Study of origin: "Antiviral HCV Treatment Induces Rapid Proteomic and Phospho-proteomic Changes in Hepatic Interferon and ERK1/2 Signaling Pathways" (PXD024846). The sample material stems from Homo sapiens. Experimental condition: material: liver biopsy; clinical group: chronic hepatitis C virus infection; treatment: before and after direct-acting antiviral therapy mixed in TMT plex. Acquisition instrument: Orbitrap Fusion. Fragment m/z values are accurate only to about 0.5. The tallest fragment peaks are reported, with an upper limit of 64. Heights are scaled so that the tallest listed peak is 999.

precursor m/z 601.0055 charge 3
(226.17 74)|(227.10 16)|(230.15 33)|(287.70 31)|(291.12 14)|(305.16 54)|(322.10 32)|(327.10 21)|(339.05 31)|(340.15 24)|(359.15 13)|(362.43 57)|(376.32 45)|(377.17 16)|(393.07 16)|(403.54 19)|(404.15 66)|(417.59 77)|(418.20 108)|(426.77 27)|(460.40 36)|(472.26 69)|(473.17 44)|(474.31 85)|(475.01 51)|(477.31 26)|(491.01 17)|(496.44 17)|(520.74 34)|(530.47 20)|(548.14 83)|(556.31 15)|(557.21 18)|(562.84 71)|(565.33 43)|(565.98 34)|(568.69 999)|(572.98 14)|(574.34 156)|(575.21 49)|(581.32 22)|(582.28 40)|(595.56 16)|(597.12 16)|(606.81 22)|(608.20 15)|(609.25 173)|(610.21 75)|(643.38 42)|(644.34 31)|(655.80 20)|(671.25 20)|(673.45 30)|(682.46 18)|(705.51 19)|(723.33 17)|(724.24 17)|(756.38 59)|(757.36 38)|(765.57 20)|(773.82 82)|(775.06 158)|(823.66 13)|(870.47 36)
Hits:
* [TMT6plex]-ELHPQLLS[Phospho]PTK[TMT6plex] - 99%
Monoisotopic mass: 1799.9952 Da | Cleavages seen: 7 of 10 | Protein: Guanine nucleotide exchange factor for Rab-3A (RAB3IL1, Q8TBN0) | Neutral mass: 1799.995 Da | Residues the ladder does not order: E1-L2, P4-Q5, L7-S8
Identified fragments:
376.32: y1
477.31: y2
574.34: y3
472.26: b2
609.25: b3
418.20: b5++
474.31: b6++
643.38: y4-H3PO4
756.38: y5-H3PO4
565.33: b8-H3PO4++
581.32: a3
548.14: y7++ or y8-H3PO4++
568.69: parent-H3PO4+++
377.17: y1 13C
575.21: y3 13C
610.21: b3 13C
757.36: y5-H3PO4 13C